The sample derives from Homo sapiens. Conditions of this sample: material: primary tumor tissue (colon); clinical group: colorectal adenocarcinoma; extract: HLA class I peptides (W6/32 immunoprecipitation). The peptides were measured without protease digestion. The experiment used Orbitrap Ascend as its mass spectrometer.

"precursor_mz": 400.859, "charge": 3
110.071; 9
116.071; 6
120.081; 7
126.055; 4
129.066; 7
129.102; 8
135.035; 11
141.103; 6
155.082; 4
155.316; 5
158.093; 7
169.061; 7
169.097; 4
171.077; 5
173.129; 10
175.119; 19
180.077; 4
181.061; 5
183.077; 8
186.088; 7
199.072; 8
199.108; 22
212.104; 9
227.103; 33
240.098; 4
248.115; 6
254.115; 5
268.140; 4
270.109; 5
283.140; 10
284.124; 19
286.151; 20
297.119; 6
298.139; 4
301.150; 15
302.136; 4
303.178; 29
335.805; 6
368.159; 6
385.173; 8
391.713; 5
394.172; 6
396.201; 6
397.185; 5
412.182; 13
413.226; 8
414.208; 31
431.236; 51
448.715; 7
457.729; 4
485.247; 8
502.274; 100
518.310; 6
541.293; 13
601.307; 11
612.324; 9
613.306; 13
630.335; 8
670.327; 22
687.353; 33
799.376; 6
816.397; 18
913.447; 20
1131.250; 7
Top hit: ESAPEGQAQQR
Probability: 99%
PTMs: none
Formula: C47H77N17O20
Monoisotopic mass: 1199.5531 Da
Backbone bonds with an ion: 8 of 10
Stretches of unproven order: E1-A3
Assigned peaks: 141.103 = internal-AP-CO, 158.093 = y1-NH3, 169.097 = internal-AP, 175.119 = y1, 186.088 = internal-GQ, 199.072 = b2-H2O, 199.108 = internal-PE-CO, 227.103 = internal-PE, 270.109 = b3-H2O, 284.124 = internal-PEG, 286.151 = y2-NH3, 298.139 = internal-APE, 303.178 = y2, 385.173 = b4, 412.182 = internal-PEGQ, 413.226 = y3-H2O, 414.208 = y3-NH3, 431.236 = y3, 448.715 = y8-NH3++, 485.247 = y4-NH3, 502.274 = y4, 613.306 = y5-NH3, 630.335 = y5, 670.327 = y6-NH3, 687.353 = y6, 799.376 = y7-NH3, 816.397 = y7, 913.447 = y8